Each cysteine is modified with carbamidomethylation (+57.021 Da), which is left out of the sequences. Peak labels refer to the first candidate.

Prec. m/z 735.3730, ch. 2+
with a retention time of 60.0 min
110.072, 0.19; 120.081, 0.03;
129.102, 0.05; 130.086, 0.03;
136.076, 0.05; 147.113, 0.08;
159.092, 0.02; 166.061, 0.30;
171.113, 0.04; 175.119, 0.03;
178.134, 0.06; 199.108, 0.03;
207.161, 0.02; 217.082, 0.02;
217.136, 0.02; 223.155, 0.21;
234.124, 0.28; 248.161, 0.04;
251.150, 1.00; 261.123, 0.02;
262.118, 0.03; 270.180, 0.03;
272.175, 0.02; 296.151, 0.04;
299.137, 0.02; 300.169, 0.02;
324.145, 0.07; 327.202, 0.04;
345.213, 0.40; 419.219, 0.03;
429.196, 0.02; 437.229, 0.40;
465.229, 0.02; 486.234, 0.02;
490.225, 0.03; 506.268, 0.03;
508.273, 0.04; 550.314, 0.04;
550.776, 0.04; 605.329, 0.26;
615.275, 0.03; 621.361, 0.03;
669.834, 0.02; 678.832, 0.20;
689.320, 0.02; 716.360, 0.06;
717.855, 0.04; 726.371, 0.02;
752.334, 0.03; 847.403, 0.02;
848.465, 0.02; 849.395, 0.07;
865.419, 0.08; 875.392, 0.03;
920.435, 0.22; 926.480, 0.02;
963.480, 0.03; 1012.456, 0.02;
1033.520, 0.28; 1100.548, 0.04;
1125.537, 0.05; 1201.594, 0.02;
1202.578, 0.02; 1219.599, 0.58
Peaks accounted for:
147.113: y1
248.161: y2
345.213: y3
508.273: y4
605.329: y5
849.395: y7
920.435: y8
1033.520: y9
1219.599: y10
678.832: y11++
251.150: b2
437.229: b3
550.314: b4
865.419: b7
1125.537: b9
129.102: y1-H2O
130.086: y1-NH3
327.202: y3-H2O
716.360: y6-H2O
1201.594: y10-H2O
1202.578: y10-NH3
419.219: b3-H2O
847.403: b7-H2O
223.155: a2
726.371: precursor-H2O++
171.113: PT-CO internal
199.108: PT internal
261.123: PY internal
272.175: WL-CO internal
296.151: HW-CO internal
300.169: WL internal
324.145: HW internal
429.196: LADE internal
486.234: WLAD internal
110.072: immonium H
136.076: immonium Y
159.092: immonium W
Best hit: LHWLADEPYPTK, probability 0.99
Theoretical neutral mass: 1468.7351 Da | Matched intensity: 79% | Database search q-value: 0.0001 | Precursor neutral mass: 1468.731 Da | Stretches of unproven order: D6-E7

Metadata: Derived from Methylocystis hydrogenophila. Sample details: strain: SC2; material: cells. Protease for the digest: trypsin. The peptides were measured on Q Exactive.